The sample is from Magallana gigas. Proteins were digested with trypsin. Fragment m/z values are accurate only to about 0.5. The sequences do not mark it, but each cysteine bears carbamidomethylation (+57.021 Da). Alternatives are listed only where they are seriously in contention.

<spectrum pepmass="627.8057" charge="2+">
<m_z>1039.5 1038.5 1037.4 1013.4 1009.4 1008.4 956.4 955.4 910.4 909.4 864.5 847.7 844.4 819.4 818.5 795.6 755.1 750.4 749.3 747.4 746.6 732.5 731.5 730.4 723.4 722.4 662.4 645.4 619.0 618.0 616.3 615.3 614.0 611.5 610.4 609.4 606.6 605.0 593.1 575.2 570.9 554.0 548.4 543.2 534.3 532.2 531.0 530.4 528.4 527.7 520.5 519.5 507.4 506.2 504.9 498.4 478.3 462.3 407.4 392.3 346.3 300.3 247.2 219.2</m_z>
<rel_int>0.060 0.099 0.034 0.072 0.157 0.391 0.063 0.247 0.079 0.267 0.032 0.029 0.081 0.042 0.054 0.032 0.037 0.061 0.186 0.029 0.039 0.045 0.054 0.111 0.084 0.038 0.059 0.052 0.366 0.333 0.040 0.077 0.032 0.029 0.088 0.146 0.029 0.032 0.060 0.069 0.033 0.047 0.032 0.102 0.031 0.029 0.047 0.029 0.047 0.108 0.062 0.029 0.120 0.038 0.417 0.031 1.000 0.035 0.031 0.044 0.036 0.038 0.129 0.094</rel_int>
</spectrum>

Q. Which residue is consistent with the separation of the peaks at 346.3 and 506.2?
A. The residue matching the gap of 159.9 is cysteine (C) with carbamidomethylation, residue mass 160.0.

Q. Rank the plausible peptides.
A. FVVCSSLDEAK (99%)

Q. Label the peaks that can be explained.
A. 504.9 y9^2+ | 1008.4 y9 | 619.0 parent-18^2+ | 909.4 y8 | 749.3 y7 | 1009.4 y9 isotope | 247.2 b2 | 219.2 a2 | 910.4 y8 isotope | 750.4 y7 isotope | 645.4 y6-17 | 506.2 b4 | 346.3 b3 | 462.3 y4 | 1037.4 b9

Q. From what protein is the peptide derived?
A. Succinate--CoA ligase [GDP-forming] subunit beta, mitochondrial (A0A8W8LVV8), residues 63 to 73; the same sequence is also encoded elsewhere (other genes: 2).